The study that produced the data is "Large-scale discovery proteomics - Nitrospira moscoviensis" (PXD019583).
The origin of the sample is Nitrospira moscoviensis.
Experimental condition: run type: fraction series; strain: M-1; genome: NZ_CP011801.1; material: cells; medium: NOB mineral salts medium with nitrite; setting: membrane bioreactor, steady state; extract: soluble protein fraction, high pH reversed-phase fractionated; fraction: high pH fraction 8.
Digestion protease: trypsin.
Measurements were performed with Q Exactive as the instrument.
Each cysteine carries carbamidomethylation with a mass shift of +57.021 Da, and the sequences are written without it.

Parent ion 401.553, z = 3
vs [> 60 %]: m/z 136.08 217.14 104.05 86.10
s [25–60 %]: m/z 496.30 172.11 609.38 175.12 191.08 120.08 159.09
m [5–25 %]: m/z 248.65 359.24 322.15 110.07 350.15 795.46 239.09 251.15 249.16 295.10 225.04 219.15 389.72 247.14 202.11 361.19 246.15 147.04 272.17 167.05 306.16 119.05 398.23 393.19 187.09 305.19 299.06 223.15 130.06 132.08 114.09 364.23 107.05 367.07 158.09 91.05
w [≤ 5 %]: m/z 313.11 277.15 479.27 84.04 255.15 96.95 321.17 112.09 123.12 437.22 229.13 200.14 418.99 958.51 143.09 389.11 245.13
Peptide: MIYWIHIAR
Confidence: confident
Modified residues: none; Matched intensity: 66%; Bond coverage: 7 of 8; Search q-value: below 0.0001; Protein: Uncharacterized protein (NITMOv2_1101, A0A0K2GAB6); Residues: 1-9; Species: Nitrospira moscoviensis; Order not shown by the fragments: M1-I2
Fragment matches: 86.10 is imm L/I, 104.05 is imm M, 110.07 is imm H, 112.09 is imm R-NH3, 136.08 is imm Y, 158.09 is y(1)-NH3, 159.09 is imm W, 175.12 is y(1), 217.14 is a(2), 223.15 is int(IH-CO), 229.13 is y(2)-NH3, 245.13 is b(2), 246.15 is y(2), 248.65 is y(4)²⁺, 249.16 is int(IY-CO), 251.15 is int(IH), 277.15 is int(IY), 305.19 is y(5)²⁺, 322.15 is int(YW-CO), 350.15 is int(YW), 359.24 is y(3), 364.23 is int(IHI), 389.72 is y(6)-NH3²⁺, 398.23 is y(6)²⁺, 479.27 is y(4)-NH3, 496.30 is y(4), 609.38 is y(5), 795.46 is y(6)